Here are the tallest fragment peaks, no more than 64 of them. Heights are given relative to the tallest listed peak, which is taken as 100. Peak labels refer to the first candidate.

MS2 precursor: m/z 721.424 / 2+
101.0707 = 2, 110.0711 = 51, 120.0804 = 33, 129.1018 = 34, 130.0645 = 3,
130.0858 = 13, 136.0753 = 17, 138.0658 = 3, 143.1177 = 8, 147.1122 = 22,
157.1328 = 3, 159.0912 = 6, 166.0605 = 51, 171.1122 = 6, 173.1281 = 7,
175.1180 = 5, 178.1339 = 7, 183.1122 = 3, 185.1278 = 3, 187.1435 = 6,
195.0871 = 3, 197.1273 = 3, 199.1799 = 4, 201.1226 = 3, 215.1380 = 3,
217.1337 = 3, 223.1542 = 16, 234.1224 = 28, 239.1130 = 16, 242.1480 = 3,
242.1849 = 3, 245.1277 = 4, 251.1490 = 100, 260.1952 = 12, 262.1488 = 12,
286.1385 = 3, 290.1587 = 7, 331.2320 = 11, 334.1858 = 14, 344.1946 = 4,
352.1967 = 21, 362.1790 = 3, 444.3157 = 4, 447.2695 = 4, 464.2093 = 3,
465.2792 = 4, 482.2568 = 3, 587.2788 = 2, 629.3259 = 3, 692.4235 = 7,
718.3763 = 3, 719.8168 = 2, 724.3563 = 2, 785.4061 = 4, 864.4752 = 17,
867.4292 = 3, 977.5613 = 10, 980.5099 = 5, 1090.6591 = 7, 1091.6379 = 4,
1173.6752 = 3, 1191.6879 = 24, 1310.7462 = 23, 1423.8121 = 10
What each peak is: 110.0711 is immonium H | 120.0804 is immonium F | 129.1018 is y1-H2O | 130.0858 is y1-NH3 | 143.1177 is internal-LG-CO | 147.1122 is y1 | 157.1328 is internal-LA-CO | 171.1122 is internal-LG | 185.1278 is internal-LA | 187.1435 is internal-TL-CO | 197.1273 is internal-TL-H2O | 215.1380 is internal-TL | 223.1542 is a2 | 239.1130 is internal-HT | 242.1849 is y2-H2O | 251.1490 is b2 | 260.1952 is y2 | 286.1385 is internal-LGD | 331.2320 is y3 | 334.1858 is b3-H2O | 352.1967 is b3 | 444.3157 is y4 | 447.2695 is b4-H2O | 465.2792 is b4 | 692.4235 is y6 | 864.4752 is y8 | 977.5613 is y9 | 980.5099 is b9-H2O | 1173.6752 is y11-H2O | 1191.6879 is y11 | 1310.7462 is y12-H2O
Best hit: IHTLLGDFTLALK, 0.99
Matched intensity: 68%
Backbone bonds with an ion: 9 of 12
Residues whose order the peaks leave open: I1-H2, G6-D7, F8-T9

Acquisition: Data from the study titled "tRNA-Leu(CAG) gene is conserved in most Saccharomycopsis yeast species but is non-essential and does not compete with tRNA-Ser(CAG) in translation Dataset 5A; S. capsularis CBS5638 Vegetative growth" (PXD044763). The sample comes from Saccharomycopsis capsularis. Recorded for this sample: strain: CBS5638; material: cells; time: 3 days (vegetative growth); medium: YPD agar. The proteins underwent trypsin digestion. What were the spectra measured on? Q Exactive. Fragment m/z values are singly charged equivalents where a charge could be assigned, and as recorded otherwise.